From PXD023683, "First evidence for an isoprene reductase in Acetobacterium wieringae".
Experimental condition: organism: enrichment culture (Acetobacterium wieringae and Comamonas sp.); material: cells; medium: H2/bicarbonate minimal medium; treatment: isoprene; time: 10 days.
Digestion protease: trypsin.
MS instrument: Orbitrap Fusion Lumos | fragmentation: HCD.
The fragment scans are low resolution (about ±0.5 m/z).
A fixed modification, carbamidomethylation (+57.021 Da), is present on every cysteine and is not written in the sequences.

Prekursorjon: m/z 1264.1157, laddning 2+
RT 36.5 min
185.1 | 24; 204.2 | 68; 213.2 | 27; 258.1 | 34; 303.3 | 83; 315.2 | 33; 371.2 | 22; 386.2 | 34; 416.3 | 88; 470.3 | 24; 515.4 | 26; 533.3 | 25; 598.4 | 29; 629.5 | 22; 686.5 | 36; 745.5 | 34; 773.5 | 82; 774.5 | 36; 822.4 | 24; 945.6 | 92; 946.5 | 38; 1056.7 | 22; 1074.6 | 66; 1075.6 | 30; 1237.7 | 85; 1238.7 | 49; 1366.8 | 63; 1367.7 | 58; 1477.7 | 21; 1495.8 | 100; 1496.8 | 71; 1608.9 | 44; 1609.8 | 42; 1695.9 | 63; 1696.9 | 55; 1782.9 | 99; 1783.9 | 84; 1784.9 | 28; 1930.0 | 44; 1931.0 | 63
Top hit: VLAGEQFSSLEEYEGDSGNVIVGK, 99%
Mass error: +1.7 ppm; Order taken from the database: V1-L2, A3-E5, G15-D16, G23-K24
Annotation:
185.1: a2+
204.2: y2+
213.2: b2+
303.3: y3+
416.3: y4+
470.3: b5+
515.4: y5+
598.4: b6+
629.5: y6+
686.5: y7+
745.5: b7+
773.5: y8+
774.5: y8+ iso1
945.6: y10+
946.5: y10+ iso1
1056.7: y11-H2O+ or b20++
1074.6: y11+
1075.6: y11+ iso1
1237.7: y12+
1238.7: y12+ iso1
1366.8: y13+
1367.7: y13+ iso1
1477.7: y14-H2O+
1495.8: y14+
1496.8: y14+ iso1
1608.9: y15+
1609.8: y15+ iso1
1695.9: y16+
1696.9: y16+ iso1
1782.9: y17+
1783.9: y17+ iso1
1930.0: y18+
1931.0: y18+ iso1